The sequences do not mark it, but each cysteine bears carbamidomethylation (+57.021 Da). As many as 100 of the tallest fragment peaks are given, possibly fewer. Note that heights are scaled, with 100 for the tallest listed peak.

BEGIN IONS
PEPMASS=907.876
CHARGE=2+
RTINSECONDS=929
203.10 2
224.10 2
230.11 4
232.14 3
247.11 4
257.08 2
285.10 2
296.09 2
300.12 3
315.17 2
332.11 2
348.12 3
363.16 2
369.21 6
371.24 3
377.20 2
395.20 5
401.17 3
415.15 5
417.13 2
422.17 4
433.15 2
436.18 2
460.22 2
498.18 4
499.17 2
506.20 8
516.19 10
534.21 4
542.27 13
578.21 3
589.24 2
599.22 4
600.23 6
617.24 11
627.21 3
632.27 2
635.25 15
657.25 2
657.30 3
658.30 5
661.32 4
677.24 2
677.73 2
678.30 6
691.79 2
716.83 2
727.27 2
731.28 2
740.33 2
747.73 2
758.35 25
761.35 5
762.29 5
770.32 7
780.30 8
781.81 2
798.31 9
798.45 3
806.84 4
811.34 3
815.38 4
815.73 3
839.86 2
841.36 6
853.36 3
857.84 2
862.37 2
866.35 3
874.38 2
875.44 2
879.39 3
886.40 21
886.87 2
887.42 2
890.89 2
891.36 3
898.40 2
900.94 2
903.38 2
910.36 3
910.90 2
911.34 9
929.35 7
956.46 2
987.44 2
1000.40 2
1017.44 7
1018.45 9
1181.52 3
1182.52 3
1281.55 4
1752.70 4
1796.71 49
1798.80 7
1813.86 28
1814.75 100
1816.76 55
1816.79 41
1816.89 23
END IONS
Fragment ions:
1814.75,parent+
758.35,y6+
886.40,y7+
635.25,b6+
542.27,y4+
617.24,b6-H2O+
516.19,b5-H2O+
798.31,b7+
911.34,b8-H2O+
780.30,b7-H2O+
770.32,a7+
1017.44,y8+
929.35,b8+
415.15,b4-H2O+
395.20,y3+
1281.55,y10+
806.84,y13++
534.21,b5+
300.12,b3-H2O+
232.14,y2+
657.30,y5+
740.33,y6-H2O+
632.27,y10-H2O++
377.20,y3-H2O+
1000.40,y8-NH3+
691.79,y11++
203.10,b2+
332.11,internal TDD
Proposed sequence: TTDDTTYMQTDFYGR - confident, 99%
Elemental formula: C77H111N19O30S | Theoretical neutral mass: 1813.7465 Da | Explained intensity: 42% | Bonds covered: 11 of 14 | From protein: DUF4340 domain-containing protein (Amuc_0006, B2UL64) | Protein positions: 165-179 | Species: Akkermansia muciniphila

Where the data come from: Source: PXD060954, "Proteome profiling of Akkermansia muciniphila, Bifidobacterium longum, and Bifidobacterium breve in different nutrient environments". The analysed material came from Akkermansia muciniphila ATCC BAA-835. The sample: strain: ATCC BAA-835; treatment: monoculture; medium: BHI base medium; material: cell pellet; time: 24 h. The digesting enzyme was trypsin. Measured on timsTOF Pro.